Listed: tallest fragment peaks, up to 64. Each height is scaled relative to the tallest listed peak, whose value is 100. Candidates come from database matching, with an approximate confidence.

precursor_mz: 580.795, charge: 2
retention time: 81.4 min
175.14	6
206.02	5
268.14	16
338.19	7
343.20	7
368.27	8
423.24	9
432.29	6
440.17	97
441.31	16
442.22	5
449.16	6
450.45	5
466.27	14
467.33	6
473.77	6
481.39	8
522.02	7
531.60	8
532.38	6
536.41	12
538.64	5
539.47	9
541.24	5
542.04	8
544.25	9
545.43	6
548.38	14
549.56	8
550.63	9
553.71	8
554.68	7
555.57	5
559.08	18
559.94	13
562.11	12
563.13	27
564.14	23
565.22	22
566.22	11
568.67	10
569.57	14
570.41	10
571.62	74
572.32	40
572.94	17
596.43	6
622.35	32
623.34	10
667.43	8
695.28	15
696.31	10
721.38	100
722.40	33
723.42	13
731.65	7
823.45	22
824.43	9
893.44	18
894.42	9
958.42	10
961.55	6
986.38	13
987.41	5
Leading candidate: (-17.03)-QRGDVGVQYR, confident, 99%
Theoretical neutral mass: 1159.5734 Da
Matched intensity: 55%
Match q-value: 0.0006
Order not shown by the fragments: Q1-R2, G3-D4, G6-V7
Peak annotations: 175.14 y1+ | 338.19 y2+ | 466.27 y3+ | 622.35 y5+ | 721.38 y6+ | 893.44 y8+ | 268.14 b2+ | 440.17 b4+ | 695.28 b7+ | 823.45 b8+ | 986.38 b9+ | 449.16 y3-NH3+ | 423.24 b4-NH3+ | 667.43 a7+ | 958.42 a9+ | 571.62 prec-H2O++ | 441.31 b4+ isotope | 623.34 y5+ isotope | 722.40 y6+ isotope | 824.43 b8+ isotope | 894.42 y8+ isotope | 987.41 b9+ isotope

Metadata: The sample was prepared from Lathyrus oleraceus. Enzyme: trypsin. Tandem mass spectra were obtained on LTQ Orbitrap by means of CID fragmentation. Fragment masses are of low resolution, good to about 0.5 m/z.